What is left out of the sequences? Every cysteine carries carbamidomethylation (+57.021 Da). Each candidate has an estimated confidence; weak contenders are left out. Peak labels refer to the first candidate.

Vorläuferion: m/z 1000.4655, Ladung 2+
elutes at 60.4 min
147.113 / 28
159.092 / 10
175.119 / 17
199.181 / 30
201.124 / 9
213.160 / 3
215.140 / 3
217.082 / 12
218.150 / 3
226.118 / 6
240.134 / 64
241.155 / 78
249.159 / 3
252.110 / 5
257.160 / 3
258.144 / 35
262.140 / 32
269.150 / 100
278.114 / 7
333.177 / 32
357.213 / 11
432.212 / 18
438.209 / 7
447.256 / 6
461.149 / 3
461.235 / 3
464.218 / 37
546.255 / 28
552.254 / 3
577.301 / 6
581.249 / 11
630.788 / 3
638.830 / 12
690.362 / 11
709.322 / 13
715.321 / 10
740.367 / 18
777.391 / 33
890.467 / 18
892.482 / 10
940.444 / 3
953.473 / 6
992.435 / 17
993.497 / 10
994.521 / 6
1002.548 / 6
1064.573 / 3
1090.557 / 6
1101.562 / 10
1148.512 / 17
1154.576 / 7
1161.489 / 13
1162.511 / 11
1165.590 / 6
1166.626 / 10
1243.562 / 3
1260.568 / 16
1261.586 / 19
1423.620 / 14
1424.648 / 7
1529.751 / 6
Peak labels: 147.113 is y1, 262.140 is y2, 333.177 is y3, 464.218 is y4, 577.301 is y5, 740.367 is y6, 953.473 is y8, 269.150 is b2, 432.212 is b3, 546.255 is b4, 709.322 is b5, 1161.489 is b9, 581.249 is b9(2+), 1260.568 is b10, 630.788 is b10(2+), 1423.620 is b11, 241.155 is a2, 252.110 is int(HN), 278.114 is int(YN), 438.209 is int(SHNV)
Candidate peptides:
  (+26)-LEYNYNSHNVYIMADK (0.90)
Mods: an acetaldehyde adduct on the N-terminus | Bonds covered: 12 of 15 | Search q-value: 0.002 | Protein: Green fluorescent protein (GFP, P42212) | Protein's organism: Aequorea victoria

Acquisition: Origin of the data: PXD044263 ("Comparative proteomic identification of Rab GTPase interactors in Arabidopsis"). Organism of origin: Arabidopsis thaliana. The sample was digested using trypsin. Acquired on Q Exactive.